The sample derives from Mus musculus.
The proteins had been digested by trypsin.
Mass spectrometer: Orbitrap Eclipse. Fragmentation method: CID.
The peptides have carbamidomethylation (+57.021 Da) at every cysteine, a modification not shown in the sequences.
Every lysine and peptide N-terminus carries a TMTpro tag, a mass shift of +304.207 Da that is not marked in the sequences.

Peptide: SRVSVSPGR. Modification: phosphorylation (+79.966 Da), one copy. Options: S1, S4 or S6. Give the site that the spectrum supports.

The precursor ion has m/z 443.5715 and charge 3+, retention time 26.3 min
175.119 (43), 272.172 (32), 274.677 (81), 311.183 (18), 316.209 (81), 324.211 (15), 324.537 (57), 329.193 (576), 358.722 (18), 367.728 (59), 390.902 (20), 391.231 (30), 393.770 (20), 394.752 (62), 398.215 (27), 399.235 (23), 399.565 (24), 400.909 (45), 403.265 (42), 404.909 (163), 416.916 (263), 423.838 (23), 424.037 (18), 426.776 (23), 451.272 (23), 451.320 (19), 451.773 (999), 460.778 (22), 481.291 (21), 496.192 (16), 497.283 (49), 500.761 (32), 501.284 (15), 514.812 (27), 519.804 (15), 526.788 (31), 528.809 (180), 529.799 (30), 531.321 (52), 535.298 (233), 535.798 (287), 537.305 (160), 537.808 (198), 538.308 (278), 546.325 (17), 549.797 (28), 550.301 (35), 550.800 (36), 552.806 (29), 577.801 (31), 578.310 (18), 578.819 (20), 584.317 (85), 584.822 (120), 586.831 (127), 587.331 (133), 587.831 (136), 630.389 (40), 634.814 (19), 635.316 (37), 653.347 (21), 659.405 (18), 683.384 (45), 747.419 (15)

site: S6 | peptide: SRVSVS[Phospho]PGR. b4^2+ at 367.728 and y4 at 496.192 will fit S6 but will not fit S4. b2^2+ at 274.677, b4^2+ at 367.728 and y4 at 496.192 will fit S6 but will not fit S1.

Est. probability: 99%
Explained peaks: 451.77 = b6-H3PO4^2+, 329.19 = y3, 528.81 = b8-H3PO4^2+, 584.32 = y6-H3PO4, 274.68 = b2^2+, 367.73 = b4^2+, 531.32 = b2-NH3, 497.28 = y5-H3PO4, 683.38 = y7-H3PO4, 175.12 = y1, 630.39 = b3-NH3, 500.76 = b6^2+, 577.80 = b8^2+, 398.22 = y4-H3PO4, 311.18 = y3-H2O, 358.72 = b4-H2O^2+, 496.19 = y4, 324.21 = b3^2+